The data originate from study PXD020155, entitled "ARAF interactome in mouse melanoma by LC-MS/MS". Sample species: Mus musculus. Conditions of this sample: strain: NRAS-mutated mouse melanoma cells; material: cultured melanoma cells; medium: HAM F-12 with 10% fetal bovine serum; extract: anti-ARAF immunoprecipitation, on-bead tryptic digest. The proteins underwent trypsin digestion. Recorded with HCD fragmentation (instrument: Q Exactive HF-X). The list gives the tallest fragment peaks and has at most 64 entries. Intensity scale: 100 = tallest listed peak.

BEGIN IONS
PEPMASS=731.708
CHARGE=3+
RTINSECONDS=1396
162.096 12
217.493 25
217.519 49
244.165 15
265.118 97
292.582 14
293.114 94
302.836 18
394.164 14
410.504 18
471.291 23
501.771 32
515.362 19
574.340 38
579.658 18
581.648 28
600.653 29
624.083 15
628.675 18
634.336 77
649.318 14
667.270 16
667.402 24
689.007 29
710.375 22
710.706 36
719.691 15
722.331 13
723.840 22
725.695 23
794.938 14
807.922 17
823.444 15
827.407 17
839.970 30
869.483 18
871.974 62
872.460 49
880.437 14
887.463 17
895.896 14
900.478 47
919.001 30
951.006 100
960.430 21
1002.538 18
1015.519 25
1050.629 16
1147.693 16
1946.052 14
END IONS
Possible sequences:
- YETGPGGTSRGKPAM[+15.9949]GDVLRK (prob. 90%)
Modified residues: oxidation on M15 | Matched intensity: 56% | Protein's organism: Mus musculus | Neutral mass: 2192.102 Da
Fragment assignments: 515.362 y4 | 1002.538 y9 | 501.771 y9^2 | 794.938 y15^2 | 823.444 y16^2 | 871.974 y17^2 | 900.478 y18^2 | 600.653 y18^3 | 951.006 y19^2 | 634.336 y19^3 | 1015.519 y20^2 | 293.114 b2 | 394.164 b3 | 887.463 y8-H2O | 839.970 y17-CH4SO^2 | 919.001 y19-CH4SO^2 | 265.118 a2 | 710.375 prec-CH4SO^3 | 725.695 prec-H2O^3 | 710.706 prec-CH4SO^3 isotope